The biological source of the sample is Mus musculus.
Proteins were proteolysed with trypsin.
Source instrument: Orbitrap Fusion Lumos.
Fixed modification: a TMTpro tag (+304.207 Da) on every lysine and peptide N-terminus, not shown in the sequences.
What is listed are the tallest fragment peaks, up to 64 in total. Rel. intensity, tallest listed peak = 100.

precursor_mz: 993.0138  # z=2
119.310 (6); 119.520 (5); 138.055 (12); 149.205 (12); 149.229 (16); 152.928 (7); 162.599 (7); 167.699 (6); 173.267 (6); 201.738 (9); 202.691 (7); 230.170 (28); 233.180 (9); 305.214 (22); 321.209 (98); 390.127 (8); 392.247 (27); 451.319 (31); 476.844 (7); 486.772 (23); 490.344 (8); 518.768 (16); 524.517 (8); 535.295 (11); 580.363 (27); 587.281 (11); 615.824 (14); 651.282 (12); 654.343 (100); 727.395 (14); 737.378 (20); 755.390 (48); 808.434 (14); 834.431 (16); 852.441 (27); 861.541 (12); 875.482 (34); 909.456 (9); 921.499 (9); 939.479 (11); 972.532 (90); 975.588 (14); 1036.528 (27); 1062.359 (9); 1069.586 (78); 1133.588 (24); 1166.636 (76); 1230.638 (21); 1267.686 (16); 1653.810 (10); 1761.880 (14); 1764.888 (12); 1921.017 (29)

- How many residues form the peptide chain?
  12 residues in total.

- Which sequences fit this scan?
  - SFDTPPPPM(ox)DEK (99%)

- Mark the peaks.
  305.21: cleaved tag
392.25: b1
451.32: y1
486.77: y6-CH4SO++
518.77: y6++
580.36: y2
615.82: y8++
651.28: int(PPPPM(ox)D)
654.34: b3
727.40: a4
737.38: b4-H2O
755.39: b4
834.43: b5-H2O
852.44: b5
875.48: y5-CH4SO
939.48: y5
972.53: y6-CH4SO
1036.53: y6
1069.59: y7-CH4SO
1133.59: y7
1166.64: y8-CH4SO
1230.64: y8
1267.69: y9-CH4SO

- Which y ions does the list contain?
  y1, y2, y5, y6, y7 and y8.

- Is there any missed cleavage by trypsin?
  Count: 0.